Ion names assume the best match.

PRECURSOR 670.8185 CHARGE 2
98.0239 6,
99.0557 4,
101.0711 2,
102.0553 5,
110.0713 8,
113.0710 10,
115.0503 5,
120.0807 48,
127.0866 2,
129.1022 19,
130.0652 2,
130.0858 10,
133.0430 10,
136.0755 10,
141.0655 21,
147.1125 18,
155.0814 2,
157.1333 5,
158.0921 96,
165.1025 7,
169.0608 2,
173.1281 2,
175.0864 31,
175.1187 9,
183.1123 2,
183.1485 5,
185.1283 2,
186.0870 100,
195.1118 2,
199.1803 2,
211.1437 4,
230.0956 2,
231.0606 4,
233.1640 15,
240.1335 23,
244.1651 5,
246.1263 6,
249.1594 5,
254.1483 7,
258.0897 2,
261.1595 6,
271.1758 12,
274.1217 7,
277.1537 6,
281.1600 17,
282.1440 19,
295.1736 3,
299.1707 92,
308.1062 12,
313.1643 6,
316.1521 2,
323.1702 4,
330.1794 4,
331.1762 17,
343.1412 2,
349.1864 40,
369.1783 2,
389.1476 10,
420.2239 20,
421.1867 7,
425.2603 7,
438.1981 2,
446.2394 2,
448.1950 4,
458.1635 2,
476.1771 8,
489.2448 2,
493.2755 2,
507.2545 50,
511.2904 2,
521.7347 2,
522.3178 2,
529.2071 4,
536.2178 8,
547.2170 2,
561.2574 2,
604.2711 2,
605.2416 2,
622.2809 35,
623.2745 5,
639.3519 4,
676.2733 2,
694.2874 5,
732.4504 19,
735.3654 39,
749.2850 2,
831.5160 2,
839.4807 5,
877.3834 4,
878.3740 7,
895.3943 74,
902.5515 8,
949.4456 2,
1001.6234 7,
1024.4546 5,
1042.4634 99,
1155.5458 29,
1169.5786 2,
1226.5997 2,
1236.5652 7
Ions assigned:
mz,ion
147.11,y1 +K
349.19,y2 +W(ox)
420.22,y3 +A
507.25,y4 +S
622.28,y5 +D
735.37,y6 +L
895.39,y7 +C(cam)
1042.46,y8 +F
521.73,y8^2
1155.55,y9 +L
186.09,b2 +NA
299.17,b3 +L
446.24,b4 +F
129.10,y1-H2O
130.09,y1-NH3
331.18,y2-H2O
489.24,y4-H2O
604.27,y5-H2O
877.38,y7-H2O
878.37,y7-NH3
1024.45,y8-H2O
169.06,b2-NH3
281.16,b3-H2O
282.14,b3-NH3
158.09,a2
271.18,a3
157.13,internal AL-CO
185.13,internal AL
233.16,internal LF-CO
246.13,internal C(cam)L-CO
261.16,internal LF
274.12,internal C(cam)L
308.11,internal FC(cam)
316.15,internal LDS
389.15,internal C(cam)LD
421.19,internal LFC(cam)
476.18,internal C(cam)LDS
536.22,internal FC(cam)LD
120.08,imm. F
133.04,imm. C(cam)
Candidate: NALFC(cam)LDSAW(ox)K
ID confidence: 0.90
PTMs: carbamidomethylation on C5 and oxidation on W10
Formula: C60H89N15O18S
Matched intensity: 75%
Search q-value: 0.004
Observed mass: 1339.622 Da

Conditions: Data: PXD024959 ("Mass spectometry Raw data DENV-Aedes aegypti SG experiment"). The study covers Aedes aegypti and Dengue virus. Protease used: trypsin.